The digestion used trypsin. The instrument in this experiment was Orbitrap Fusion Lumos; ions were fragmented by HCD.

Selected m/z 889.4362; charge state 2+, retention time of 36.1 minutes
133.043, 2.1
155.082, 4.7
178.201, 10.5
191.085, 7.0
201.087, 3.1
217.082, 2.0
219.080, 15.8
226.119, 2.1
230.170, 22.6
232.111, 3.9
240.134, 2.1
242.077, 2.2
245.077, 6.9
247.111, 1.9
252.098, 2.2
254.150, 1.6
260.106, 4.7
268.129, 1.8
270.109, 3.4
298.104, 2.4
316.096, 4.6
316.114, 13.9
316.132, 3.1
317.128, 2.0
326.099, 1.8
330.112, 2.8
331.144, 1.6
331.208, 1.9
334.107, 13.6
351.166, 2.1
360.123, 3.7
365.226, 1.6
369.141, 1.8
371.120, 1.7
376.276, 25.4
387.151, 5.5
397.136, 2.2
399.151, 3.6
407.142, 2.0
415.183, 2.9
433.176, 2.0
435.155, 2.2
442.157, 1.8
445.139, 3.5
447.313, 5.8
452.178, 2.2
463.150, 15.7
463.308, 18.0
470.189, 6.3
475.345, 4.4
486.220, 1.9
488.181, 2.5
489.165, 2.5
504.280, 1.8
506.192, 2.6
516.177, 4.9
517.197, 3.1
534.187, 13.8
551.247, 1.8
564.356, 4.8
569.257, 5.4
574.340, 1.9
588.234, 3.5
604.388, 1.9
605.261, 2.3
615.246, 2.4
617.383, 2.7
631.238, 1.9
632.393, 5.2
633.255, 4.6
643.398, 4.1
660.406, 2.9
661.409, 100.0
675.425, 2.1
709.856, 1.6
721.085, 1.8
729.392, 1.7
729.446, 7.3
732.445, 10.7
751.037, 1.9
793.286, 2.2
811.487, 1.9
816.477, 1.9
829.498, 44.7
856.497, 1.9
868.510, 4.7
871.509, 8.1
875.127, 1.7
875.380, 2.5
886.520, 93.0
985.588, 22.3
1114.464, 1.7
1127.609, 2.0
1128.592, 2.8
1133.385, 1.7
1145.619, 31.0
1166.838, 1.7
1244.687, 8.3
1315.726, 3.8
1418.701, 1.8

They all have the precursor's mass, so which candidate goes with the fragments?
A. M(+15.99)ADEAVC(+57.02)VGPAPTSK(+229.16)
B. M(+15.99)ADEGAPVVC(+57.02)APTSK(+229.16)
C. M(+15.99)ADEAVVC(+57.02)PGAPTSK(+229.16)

M(+15.99)ADEAVC(+57.02)VGPAPTSK(+229.16), listed as A. Matches among the b and y ions: 17 for A, 9 for B and 14 for C.

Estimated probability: 99%
Peak assignments:
ion	m/z
y4	661.409
y7	886.520
y6	829.498
y9	1145.619
y1	376.276
intact tag	230.170
y8	985.588
y2	463.308
b2	219.080
b4	463.150
ADE internal	316.114
b5	534.187
b3	334.107
y5	732.445
y10	1244.687
a2	191.085
DE internal	245.077
b5-CH4SO	470.189
ADEA internal	387.151
b6-CH4SO	569.257
b5-H2O	516.177
y3	564.356
b2-CH4SO	155.082
VC(+57.02) internal	260.106
y7-H2O	868.510
b6	633.255
b3-H2O	316.096
y4-H2O	643.398
VC(+57.02)-CO internal	232.111
y11	1315.726
b4-CH4SO	399.151
b4-H2O	445.139
b3-CH4SO	270.109
EA internal	201.087
DEAV internal	415.183
y9-NH3	1128.592
a5	506.192
ADE-H2O internal	298.104
b6-H2O	615.246
a6	605.261
a4	435.155
b7	793.286
GPA internal	226.119
immonium C(cam)	133.043
y9-H2O	1127.609
DE-CO internal	217.082
C(+57.02)VG internal	317.128
y6-H2O	811.487
AVC(+57.02) internal	331.144
VGP internal	254.150